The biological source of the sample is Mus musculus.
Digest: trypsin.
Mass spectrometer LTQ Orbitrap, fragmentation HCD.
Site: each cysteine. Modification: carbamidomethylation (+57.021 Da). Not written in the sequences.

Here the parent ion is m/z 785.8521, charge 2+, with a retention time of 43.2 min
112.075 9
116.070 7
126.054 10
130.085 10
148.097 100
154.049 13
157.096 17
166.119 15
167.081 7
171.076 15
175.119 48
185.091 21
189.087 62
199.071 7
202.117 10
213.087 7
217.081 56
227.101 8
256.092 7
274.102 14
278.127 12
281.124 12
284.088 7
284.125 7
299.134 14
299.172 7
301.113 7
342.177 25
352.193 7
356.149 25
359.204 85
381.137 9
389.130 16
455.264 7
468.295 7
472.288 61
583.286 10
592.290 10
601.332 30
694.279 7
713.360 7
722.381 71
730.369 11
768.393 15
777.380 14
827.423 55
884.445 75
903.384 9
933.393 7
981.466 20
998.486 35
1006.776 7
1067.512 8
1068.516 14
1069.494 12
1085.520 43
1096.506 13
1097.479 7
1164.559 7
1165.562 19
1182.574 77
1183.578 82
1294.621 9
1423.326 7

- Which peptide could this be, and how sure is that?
  SEGDPSNGPEELPSR
Probability correct: 99%

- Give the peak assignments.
  157.096: PS-CO internal, 167.081: PS-H2O internal, 175.119: y1, 185.091: PS internal, 189.087: a2, 199.071: b2-H2O, 213.087: DP internal, 217.081: b2, 227.101: PE internal, 256.092: b3-H2O, 274.102: b3, 281.124: PSN-H2O internal, 284.125: GPE internal, 299.134: PSN internal, 342.177: y3-NH3, 359.204: y3, 389.130: b4, 455.264: y4-NH3, 472.288: y4, 601.332: y5, 730.369: y6, 827.423: y7, 884.445: y8, 981.466: y9-NH3, 998.486: y9, 1067.512: y10-H2O, 1085.520: y10, 1164.559: y11-H2O, 1182.574: y11, 1183.578: y11 M+1

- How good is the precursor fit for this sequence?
  The error is -0.7 ppm relative to the theoretical m/z of 785.8526.